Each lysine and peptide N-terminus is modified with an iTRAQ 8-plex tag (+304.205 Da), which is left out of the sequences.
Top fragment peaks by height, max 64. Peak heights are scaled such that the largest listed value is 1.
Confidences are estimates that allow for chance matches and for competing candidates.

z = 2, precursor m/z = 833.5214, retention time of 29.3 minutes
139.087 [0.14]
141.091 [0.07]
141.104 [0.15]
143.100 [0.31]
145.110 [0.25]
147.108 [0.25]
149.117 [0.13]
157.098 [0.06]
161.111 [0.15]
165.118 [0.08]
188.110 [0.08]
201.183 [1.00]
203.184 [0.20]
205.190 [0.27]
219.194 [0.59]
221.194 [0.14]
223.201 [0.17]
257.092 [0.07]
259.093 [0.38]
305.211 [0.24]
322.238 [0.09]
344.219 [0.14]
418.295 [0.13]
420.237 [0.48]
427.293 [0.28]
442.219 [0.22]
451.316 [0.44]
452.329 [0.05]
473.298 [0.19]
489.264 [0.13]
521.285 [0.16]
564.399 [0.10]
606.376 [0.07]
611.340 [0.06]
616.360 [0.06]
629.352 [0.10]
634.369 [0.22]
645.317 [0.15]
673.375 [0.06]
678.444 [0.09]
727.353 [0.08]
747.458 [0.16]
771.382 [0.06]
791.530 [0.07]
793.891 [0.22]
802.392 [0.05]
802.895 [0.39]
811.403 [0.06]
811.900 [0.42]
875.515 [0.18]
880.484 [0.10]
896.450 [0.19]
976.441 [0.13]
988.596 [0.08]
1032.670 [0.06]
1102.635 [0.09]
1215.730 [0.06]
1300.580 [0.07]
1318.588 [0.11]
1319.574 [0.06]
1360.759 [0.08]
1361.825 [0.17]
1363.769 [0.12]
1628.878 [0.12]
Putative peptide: DTILQLNLK (fair) or DTILQINLK (speculative)
Neutral mass: 1665.028 Da
Peaks accounted for, taking the likeliest candidate:
305.211	tag ion
420.237	b1
451.316	y1
521.285	b2
564.399	y2
606.376	a3
616.360	b3-H2O
634.369	b3
678.444	y3
747.458	b4
791.530	y4
875.515	b5
988.596	b6
1032.670	y6
1102.635	b7
1215.730	b8

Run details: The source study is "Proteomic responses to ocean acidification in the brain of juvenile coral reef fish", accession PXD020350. Origin (species): Acanthochromis polyacanthus. Sample conditions: material: whole brain; time: juvenile, 5 weeks old; extract: protein, tryptic peptides, SCX fractionated; mixed channels: control and elevated CO2 (short-term, long-term, inter-generational) for sensitive and tolerant parental phenotypes. Protein cleavage by trypsin. Acquired on Q Exactive HF.